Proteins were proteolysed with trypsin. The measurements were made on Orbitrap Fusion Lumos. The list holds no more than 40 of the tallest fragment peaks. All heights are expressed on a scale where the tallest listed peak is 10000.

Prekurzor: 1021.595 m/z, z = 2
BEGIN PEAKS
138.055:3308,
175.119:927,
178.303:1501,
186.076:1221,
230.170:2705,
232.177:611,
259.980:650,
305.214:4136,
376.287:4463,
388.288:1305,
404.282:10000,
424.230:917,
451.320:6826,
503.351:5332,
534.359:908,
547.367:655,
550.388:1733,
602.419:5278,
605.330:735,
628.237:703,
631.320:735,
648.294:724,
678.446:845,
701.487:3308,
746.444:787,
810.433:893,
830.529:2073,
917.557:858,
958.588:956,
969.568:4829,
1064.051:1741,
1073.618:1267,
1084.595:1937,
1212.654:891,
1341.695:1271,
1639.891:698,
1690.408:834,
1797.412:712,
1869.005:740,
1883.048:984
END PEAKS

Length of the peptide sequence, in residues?
13 residues long.

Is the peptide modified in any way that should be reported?
Yes, the following: a TMTpro tag on the N-terminus, deamidation on N7 and a TMTpro tag on K13.

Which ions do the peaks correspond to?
{"451.32": "y1 +K(+304.21)", "550.39": "y2 +V", "678.45": "y3 +Q", "969.57": "y6 +GSF", "1084.60": "y7 +N(+0.98)", "1212.65": "y8 +Q", "1341.70": "y9 +E", "404.28": "b1 +(+304.21)-V", "503.35": "b2 +V", "602.42": "b3 +V", "701.49": "b4 +V", "830.53": "b5 +E", "958.59": "b6 +Q", "1073.62": "b7 +N(+0.98)", "376.29": "a1", "305.21": "whole tag"}

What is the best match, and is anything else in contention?
- (+304.21)-VVVVEQN(+0.98)GSFQVK(+304.21) [high]

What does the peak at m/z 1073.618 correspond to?
The ion b7 gives the peak at m/z 1073.618; it corresponds to the first 7 residues (VVVVEQN), charge 1+.

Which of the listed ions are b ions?
b1, b2, b3, b4, b5, b6 and b7.

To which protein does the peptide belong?
Zinc finger protein 740 (Znf740, Q6NZQ6), residues 71 to 83; it is shared, with other genes numbering 1.